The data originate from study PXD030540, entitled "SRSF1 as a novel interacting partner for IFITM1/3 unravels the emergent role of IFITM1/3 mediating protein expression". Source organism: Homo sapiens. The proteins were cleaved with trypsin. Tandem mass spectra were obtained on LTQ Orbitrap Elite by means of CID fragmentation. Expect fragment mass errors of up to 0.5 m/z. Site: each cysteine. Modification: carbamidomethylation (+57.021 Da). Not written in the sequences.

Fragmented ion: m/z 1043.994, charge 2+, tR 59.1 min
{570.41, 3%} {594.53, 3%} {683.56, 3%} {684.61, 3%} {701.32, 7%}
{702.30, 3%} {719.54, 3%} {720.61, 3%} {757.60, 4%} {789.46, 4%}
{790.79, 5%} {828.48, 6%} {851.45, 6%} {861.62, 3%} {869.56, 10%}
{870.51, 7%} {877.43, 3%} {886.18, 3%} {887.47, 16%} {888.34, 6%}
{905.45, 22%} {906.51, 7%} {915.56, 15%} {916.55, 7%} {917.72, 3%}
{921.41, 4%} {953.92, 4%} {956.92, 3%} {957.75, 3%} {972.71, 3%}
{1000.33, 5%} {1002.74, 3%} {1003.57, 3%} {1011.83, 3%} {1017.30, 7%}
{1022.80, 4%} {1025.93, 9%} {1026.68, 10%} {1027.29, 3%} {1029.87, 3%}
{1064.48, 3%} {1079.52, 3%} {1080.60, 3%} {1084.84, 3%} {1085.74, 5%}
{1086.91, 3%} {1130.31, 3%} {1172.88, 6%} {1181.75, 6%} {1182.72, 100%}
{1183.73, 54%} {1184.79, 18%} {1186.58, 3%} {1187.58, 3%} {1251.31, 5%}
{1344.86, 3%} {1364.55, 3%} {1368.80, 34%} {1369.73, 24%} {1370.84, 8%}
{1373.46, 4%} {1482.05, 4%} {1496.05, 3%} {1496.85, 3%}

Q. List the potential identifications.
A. SSATSGDIWPGLSAYDNSPR(+6.02)
Match confidence: 99%

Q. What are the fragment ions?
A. [(594.53, "y5"), (719.54, "b8"), (757.60, "y6"), (828.48, "y7"), (877.43, "a9"), (887.47, "b9-H2O"), (888.34, "b9-H2O iso1"), (905.45, "b9"), (906.51, "b9 iso1"), (915.56, "y8"), (916.55, "y8 iso1"), (1085.74, "y10"), (1086.91, "y10 iso1"), (1182.72, "y11"), (1183.73, "y11 iso1"), (1368.80, "y12"), (1369.73, "y12 iso1")]